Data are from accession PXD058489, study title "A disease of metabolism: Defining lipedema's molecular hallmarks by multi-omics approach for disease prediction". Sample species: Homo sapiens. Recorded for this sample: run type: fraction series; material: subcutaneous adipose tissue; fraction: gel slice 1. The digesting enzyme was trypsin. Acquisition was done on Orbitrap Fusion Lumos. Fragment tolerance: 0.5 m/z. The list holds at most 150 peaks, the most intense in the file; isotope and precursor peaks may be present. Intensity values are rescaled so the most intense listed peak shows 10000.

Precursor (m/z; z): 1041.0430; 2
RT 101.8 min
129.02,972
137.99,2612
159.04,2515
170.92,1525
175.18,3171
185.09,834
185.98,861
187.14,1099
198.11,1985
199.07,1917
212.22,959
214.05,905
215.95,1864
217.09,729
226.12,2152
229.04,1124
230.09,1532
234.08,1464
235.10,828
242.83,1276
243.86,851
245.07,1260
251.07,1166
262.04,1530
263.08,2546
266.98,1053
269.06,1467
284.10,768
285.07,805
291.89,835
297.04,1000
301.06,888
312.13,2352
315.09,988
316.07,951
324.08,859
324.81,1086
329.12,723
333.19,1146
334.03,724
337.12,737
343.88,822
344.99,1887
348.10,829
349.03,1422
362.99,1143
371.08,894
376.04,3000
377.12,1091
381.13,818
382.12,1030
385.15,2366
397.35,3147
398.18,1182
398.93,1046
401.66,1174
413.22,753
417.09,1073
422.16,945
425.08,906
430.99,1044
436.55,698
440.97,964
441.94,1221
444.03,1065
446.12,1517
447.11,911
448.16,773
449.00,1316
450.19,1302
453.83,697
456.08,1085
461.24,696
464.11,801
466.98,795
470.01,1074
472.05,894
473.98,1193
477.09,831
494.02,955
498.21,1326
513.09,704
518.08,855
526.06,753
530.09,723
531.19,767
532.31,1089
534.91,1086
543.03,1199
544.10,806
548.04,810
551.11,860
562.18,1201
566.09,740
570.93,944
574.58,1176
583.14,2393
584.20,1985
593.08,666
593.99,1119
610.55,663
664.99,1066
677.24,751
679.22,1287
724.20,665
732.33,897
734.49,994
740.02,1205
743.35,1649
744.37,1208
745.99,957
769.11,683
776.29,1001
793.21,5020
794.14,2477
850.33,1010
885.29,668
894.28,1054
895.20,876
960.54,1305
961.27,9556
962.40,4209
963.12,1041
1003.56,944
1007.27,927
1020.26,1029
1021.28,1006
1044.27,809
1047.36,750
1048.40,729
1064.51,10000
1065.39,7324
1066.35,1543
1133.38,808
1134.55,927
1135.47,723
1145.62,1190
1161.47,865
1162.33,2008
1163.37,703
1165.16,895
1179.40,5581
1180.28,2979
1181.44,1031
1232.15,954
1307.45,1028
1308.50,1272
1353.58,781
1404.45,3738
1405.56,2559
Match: GASVNFTPQN[Deamidated]GITPLHIASR, 95%
Chemical formula: C91H145N27O29
Calculated mass: 2080.0702 Da
Precursor error: +0.6 ppm
From protein: Ankyrin-1 (ANK1, P16157)
Position in protein: 229-248
Organism: Homo sapiens
Measured neutral mass: 2080.071 Da
Order not shown by the fragments: G1-A2, V4-T7, P14-L15
Fragment matches: 129.02 is b2, 175.18 is y1, 215.95 is b3, 262.04 is y2, 297.04 is b4-H2O, 315.09 is b4 or y3-H2O, 333.19 is y3, 446.12 is y4, 548.04 is a6, 566.09 is y5-NH3, 583.14 is y5, 677.24 is b7, 679.22 is y6-NH3, 776.29 is y7-NH3, 793.21 is y7, 794.14 is y7 isotope, 885.29 is b9-NH3, 894.28 is y8, 1007.27 is y9, 1047.36 is y10-NH3, 1064.51 is y10, 1065.39 is y10 isotope, 1179.40 is y11, 1180.28 is y11 isotope, 1307.45 is y12, 1404.45 is y13, 1405.56 is y13 isotope